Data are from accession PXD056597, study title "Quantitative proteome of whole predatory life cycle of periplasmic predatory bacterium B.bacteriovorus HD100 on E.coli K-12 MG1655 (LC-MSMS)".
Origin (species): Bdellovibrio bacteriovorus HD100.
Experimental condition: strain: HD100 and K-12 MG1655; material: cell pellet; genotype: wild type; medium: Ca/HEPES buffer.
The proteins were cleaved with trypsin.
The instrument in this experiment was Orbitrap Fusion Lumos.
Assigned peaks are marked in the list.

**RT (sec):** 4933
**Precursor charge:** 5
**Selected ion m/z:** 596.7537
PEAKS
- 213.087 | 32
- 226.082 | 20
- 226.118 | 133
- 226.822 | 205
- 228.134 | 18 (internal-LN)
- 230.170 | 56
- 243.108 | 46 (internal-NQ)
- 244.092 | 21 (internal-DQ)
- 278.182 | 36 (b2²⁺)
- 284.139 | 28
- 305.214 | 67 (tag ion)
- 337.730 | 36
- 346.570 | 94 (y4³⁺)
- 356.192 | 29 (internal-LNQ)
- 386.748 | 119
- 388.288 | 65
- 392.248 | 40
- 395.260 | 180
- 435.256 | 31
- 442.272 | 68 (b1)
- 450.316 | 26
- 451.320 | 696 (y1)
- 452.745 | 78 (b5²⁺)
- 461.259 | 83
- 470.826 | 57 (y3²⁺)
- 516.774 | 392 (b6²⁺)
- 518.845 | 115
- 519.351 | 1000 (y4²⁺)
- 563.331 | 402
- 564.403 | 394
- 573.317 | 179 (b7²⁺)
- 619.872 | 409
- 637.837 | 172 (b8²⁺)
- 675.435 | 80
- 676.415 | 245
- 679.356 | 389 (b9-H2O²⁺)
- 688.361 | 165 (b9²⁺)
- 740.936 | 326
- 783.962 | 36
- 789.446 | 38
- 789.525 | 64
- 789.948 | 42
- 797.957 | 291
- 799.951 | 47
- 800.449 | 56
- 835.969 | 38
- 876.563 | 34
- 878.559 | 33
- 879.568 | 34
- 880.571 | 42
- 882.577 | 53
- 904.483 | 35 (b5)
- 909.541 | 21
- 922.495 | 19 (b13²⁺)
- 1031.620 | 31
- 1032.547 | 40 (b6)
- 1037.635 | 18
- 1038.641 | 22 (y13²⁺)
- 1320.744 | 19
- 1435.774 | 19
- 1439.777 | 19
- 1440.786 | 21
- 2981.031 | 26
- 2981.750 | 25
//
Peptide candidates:
* [TMTpro]-HIYADQIETLLNQVPGK[TMTpro]K[TMTpro]	confident
Theoretical neutral mass: 2978.7375 Da | Error: -1.8 ppm | Protein match: Alpha/beta hydrolase (Bd0393, Q6MQR7) | Taxon: Bdellovibrio bacteriovorus | Measured neutral mass: 2978.732 Da